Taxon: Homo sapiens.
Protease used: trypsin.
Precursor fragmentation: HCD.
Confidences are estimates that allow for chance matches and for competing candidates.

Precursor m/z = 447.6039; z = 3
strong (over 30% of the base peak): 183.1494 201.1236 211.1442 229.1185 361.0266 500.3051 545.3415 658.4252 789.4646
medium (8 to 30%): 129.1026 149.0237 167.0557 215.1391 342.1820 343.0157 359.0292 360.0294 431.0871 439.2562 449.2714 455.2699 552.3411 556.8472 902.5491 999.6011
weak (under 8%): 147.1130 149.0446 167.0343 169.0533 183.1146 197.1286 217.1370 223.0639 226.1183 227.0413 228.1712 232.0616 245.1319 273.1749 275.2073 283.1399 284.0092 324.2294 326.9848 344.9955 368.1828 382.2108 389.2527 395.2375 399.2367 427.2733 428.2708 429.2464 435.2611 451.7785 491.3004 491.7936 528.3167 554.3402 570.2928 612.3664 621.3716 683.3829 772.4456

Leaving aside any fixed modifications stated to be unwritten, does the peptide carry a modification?
Yes, this peptide has deamidation on Q2.

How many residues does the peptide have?
Its length is 12 residues.

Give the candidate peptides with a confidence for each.
VQ(deam)IPIMLVGNKK
Confidence: confident, 99%

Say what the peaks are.
147.1130 y1+, 275.2073 y2+, 389.2527 y3+, 545.3415 y5+, 273.1749 y5++, 658.4252 y6+, 789.4646 y7+, 395.2375 y7++, 902.5491 y8+, 451.7785 y8++, 999.6011 y9+, 500.3051 y9++, 556.8472 y10++, 621.3716 y11++, 229.1185 b2+, 439.2562 b4+, 552.3411 b5+, 683.3829 b6+, 129.1026 y1-H2O+, 429.2464 y4-NH3+, 528.3167 y5-NH3+, 772.4456 y7-NH3+, 491.7936 y9-NH3++, 201.1236 a2+, 183.1494 internal-IP-CO, 211.1442 internal-IP, 217.1370 internal-IM-CO, 245.1319 internal-IM, 324.2294 internal-IPI, 342.1820 internal-PIM, 399.2367 internal-VGNK, 455.2699 internal-IPIM, 554.3402 internal-PIMLV

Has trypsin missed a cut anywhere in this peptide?
1: after K11.